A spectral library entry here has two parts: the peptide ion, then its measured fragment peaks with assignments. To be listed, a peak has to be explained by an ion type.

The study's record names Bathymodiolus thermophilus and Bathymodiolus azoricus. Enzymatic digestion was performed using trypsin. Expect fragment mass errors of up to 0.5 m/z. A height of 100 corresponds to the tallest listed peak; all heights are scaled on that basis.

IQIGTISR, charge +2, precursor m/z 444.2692
225.2 11 b2-NH3, 242.2 51 b2, 262.2 3 y2, 355.4 15 b3, 356.4 3 b3 13C, 375.4 3 y3
379.0 3 y7-H2O 2+, 387.9 4 y7 2+, 435.2 23 parent-H2O 2+, 476.4 3 y4, 533.3 41 y5, 534.4 9 y5 13C
628.4 3 y6-H2O, 646.5 100 y6, 647.5 32 y6 13C, 774.6 2 y7, 775.6 1 y7 13C
How sure: near certain

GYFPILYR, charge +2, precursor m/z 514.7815
221.1 12 b2, 331.5 13 y5 2+, 338.4 9 y2, 368.3 35 b3, 369.4 3 b3 13C, 405.1 71 y6 2+
451.4 14 y3, 452.5 5 y3 13C, 465.4 5 b4, 505.9 26 parent-H2O 2+, 578.4 11 b5, 661.5 100 y5
662.6 42 y5 13C, 691.6 8 b6, 808.6 21 y6, 809.5 7 y6 13C
How sure: near certain

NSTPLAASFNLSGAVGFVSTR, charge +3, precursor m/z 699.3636
462.3 13 y4, 609.4 21 y5, 637.4 15 b7-H2O, 648.4 28 y6-H2O, 655.4 12 b7, 657.5 25 b14-H2O 2+
666.4 94 y6, 716.2 39 b15 2+, 721.4 12 y14 2+, 744.3 35 b16 2+, 765.5 31 y7, 766.5 16 y7 13C
867.5 36 b18 2+, 893.4 11 y9, 897.7 46 y18 2+, 911.2 100 b19 2+, 952.8 19 b20-H2O 2+, 961.6 11 b20 2+
980.5 21 y10
How sure: near certain

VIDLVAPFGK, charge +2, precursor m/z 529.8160
185.2 15 a2, 204.2 2 y2, 213.2 23 b2, 328.3 22 b3, 413.4 13 a4, 441.4 32 b4
442.4 7 b4 13C, 448.3 37 y4, 449.4 7 y4 13C, 501.4 2 y5-H2O, 502.2 3 y5-NH3, 512.3 12 a5
519.3 69 y5, 520.5 27 y5 13C, 540.4 21 b5, 541.3 3 b5 13C, 611.4 25 b6, 612.5 6 b6 13C
618.4 51 y6, 619.4 12 y6 13C, 731.6 17 y7, 732.5 8 y7 13C, 846.5 100 y8, 847.7 52 y8 13C
855.6 2 b8
How sure: near certain

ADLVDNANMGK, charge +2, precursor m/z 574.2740
204.2 9 y2, 300.3 23 b3, 335.3 8 y3, 371.4 11 a4, 381.4 6 b4-H2O, 399.4 20 b4
400.4 3 b4 13C, 449.3 10 y4, 481.4 42 y9 2+, 514.3 7 b5, 515.3 3 b5 13C, 520.3 7 y5
521.2 3 y5 13C, 565.5 52 parent-H2O 2+, 611.4 3 b6-NH3, 634.4 13 y6, 635.5 3 y6 13C, 682.3 5 b7-NH3
699.6 6 b7, 732.4 5 y7-NH3, 749.4 100 y7, 750.4 31 y7 13C, 796.4 3 b8-NH3, 813.5 4 b8
848.5 32 y8, 849.4 10 y8 13C, 927.5 6 b9-NH3, 944.7 8 b9 or y9-NH3, 961.5 6 y9, 962.5 3 y9 13C
1001.6 3 b10
How sure: near certain